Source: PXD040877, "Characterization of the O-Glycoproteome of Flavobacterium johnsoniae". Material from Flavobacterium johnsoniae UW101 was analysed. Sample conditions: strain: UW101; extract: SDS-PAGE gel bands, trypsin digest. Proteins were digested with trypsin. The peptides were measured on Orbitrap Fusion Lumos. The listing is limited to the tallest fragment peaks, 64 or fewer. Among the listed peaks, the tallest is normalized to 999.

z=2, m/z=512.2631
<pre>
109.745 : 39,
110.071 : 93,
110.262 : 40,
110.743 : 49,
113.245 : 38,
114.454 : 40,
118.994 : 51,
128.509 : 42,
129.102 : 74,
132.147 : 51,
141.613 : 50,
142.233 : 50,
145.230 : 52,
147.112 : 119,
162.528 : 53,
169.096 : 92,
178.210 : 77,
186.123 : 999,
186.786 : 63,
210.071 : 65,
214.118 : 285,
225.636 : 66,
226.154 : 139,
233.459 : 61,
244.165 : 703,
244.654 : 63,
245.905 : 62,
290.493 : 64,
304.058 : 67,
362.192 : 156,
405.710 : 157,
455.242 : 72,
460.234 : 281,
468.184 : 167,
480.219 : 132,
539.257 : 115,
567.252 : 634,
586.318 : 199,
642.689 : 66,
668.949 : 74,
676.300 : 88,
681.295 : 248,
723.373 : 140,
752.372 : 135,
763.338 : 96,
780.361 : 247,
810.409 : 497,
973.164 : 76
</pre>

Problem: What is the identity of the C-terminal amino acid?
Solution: K = lysine.

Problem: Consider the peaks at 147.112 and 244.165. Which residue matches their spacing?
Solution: The gap is 97.053, which matches proline (P), residue mass 97.053.

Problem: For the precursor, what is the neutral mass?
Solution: The m/z less the proton mass (1.00728), all multiplied by 2, is 1022.512 Da.

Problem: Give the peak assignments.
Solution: Imm-H at 110.07 | y(1)-H2O at 129.10 | y(1) at 147.11 | a(2) at 186.12 | b(2) at 214.12 | y(2)-H2O at 226.15 | y(2) at 244.17 | y(6)^2 at 362.19 | y(7)^2 at 405.71 | y(8)^2 at 455.24 | int SHEN at 468.18 | int HENV at 480.22 | a(5) at 539.26 | b(5) at 567.25 | y(5) at 586.32 | b(6) at 681.30 | y(6) at 723.37 | a(7) at 752.37 | b(7)-NH3 at 763.34 | b(7) at 780.36 | y(7) at 810.41

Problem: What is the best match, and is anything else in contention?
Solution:
#1 NVSHENVPK	0.99

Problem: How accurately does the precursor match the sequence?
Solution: Taking 512.2645 as the calculated m/z, the error equals -2.8 ppm.

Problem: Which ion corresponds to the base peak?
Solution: m/z 186.123 is identified as a(2), representing the first 2 residues (NV), charge 1+, minus CO.